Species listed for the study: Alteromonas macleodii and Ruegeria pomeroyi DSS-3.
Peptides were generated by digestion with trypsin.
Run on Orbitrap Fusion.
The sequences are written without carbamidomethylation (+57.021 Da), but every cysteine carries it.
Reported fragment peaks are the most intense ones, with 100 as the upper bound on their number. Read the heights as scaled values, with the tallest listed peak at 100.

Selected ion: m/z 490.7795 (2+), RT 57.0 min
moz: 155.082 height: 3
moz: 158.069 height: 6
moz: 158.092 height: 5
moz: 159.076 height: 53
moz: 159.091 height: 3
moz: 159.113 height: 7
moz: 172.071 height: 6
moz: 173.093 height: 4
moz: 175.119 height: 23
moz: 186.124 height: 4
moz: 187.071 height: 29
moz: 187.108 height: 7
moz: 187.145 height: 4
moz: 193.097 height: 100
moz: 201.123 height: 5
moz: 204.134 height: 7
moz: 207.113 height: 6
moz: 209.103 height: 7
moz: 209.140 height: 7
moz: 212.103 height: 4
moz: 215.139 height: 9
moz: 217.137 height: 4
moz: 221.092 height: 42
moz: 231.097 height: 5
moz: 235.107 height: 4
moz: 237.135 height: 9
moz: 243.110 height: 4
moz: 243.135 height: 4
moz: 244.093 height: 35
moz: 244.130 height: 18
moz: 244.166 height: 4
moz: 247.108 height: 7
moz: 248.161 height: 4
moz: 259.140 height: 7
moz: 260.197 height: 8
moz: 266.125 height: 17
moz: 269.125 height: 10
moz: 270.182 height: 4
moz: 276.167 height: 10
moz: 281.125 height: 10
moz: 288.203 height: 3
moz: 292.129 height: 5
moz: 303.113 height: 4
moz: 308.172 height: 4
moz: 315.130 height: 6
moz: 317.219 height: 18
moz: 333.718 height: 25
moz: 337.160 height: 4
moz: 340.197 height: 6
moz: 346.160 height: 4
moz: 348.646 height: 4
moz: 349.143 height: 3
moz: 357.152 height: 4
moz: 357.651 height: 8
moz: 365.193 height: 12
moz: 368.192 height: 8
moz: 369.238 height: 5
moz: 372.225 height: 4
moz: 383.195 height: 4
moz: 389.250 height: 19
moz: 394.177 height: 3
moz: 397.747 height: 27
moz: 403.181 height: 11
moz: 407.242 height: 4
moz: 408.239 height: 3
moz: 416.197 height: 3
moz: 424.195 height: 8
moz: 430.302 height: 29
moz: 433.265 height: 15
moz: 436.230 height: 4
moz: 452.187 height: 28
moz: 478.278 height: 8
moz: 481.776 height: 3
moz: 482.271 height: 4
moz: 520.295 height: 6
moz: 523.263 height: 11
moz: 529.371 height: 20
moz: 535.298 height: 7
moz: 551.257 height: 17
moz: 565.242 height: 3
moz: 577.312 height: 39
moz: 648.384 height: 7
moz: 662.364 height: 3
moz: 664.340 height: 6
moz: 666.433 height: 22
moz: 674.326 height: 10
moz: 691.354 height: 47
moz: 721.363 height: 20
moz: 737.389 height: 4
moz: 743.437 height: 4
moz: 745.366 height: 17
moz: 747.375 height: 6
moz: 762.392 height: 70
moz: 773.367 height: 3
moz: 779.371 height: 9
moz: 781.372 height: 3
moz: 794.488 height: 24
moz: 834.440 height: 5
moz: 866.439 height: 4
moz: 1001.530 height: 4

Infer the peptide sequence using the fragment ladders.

Precursor m/z = 490.7795, charge = 2+, neutral mass = 979.544 Da.

y series | from C-terminus | start H2O + H+ (19.018):
y2 260.197: +241.179 = tentatively K + L/I, order unknown
y3 317.219: +57.022 = G
y4 430.302: +113.083 = L/I
y5 529.371: +99.069 = V
y6 666.433: +137.062 = H
y? 794.488: +128.055 = tentatively Q, or A + G, order unknown
Gap from the last y ion to MH+: 186.06 = tentatively W, or A + D, or E + G, order unknown

b series, read from the N-terminus, starting from a proton (1.007):
b? 187.071: +186.064 = tentatively W, or A + D, or E + G, order unknown
b? 244.093: +57.022 = G
b? 315.130: +71.037 = A
b? 452.187: +137.057 = H
b? 551.257: +99.070 = V
b? 664.340: +113.083 = L/I
b? 721.363: +57.023 = G
b? 834.440: +113.077 = L/I
Remaining mass between the last b ion and MH+ - H2O: 128.10 = K

From these steps alone: <186.064>GAHVLGLK. Read L as L or I.

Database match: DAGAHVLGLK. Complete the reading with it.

DA accounts for the 186.064 gap (calc. 186.064).
Peptide mass: 979.545 Da (calculated).

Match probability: 0.99
Fragment assignments: 159.076 a2 | 187.071 b2 | 244.093 b3 | 260.197 y2 | 266.125 int. GAH | 270.182 int. VLG | 308.172 int. AHV | 315.130 b4 | 317.219 y3 | 333.718 y6++ | 337.160 int. AGAH | 365.193 int. GAHV | 369.238 y7++ | 397.747 y8++ | 407.242 int. HVLG | 424.195 a5 | 430.302 y4 | 433.265 y9++ | 452.187 b5 | 481.776 precursor-H2O++ | 482.271 precursor-NH3++ | 523.263 a6 | 529.371 y5 | 551.257 b6 | 664.340 b7 | 666.433 y6 | 721.363 b8 | 794.488 y8 | 834.440 b9
Another precursor seems to contribute: GYANGMLTR, 2+, precursor 491.74. Ions: 175.119 y1 | 221.092 b2 | 276.167 y2 | 292.129 b3 | 389.250 y3 | 577.312 y5 | 691.354 y6 | 762.392 y7